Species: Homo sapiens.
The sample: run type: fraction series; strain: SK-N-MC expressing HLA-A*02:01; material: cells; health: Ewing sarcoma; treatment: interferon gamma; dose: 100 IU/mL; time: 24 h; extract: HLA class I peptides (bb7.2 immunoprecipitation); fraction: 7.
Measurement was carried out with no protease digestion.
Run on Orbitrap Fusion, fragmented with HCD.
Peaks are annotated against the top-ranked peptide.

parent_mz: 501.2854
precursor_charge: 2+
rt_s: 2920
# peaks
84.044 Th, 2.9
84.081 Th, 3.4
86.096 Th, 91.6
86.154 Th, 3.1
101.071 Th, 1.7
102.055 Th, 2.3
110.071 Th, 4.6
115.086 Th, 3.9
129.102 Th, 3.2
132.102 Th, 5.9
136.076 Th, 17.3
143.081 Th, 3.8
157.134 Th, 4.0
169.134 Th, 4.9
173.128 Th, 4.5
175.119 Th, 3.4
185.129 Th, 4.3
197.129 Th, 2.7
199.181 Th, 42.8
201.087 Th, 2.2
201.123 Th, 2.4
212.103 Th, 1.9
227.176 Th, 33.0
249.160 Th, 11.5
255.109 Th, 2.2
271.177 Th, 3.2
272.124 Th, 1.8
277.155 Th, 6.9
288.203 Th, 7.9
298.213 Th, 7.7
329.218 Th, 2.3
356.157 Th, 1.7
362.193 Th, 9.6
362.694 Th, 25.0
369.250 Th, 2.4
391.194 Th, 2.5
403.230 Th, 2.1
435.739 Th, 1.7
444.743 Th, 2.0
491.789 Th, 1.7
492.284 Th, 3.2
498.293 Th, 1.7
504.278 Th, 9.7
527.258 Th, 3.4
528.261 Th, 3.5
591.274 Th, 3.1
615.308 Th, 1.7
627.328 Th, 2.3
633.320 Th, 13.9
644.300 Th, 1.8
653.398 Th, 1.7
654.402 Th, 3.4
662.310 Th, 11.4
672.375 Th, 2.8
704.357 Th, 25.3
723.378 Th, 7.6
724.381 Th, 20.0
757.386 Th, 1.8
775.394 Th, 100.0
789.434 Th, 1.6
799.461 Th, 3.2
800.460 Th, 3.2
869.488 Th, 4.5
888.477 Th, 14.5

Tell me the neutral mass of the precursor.
By the relation M = (m/z − 1.00728) × 2, M is 1000.556 Da.

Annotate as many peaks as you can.
132.102 = y1 +L, 288.203 = y2 +R, 403.230 = y3 +D, 504.278 = y4 +T, 633.320 = y5 +E, 704.357 = y6 +A, 775.394 = y7 +A, 888.477 = y8 +L, 444.743 = y8^2, 227.176 = b2 +IL, 298.213 = b3 +A, 369.250 = b4 +A, 498.293 = b5 +E, 435.739 = b8^2 +TDR, 271.177 = y2-17, 615.308 = y5-18, 757.386 = y7-18, 199.181 = a2, 492.284 = precursor-18^2, 115.086 = AA-28 internal, 143.081 = AA internal, 157.134 = LA-28 internal, 185.129 = LA internal, 201.087 = AE internal, 272.124 = AAE internal, 84.044 = Imm-E-18, 86.096 = Imm-L/I, 102.055 = Imm-E

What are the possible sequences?
- ILAAETDRL, 99%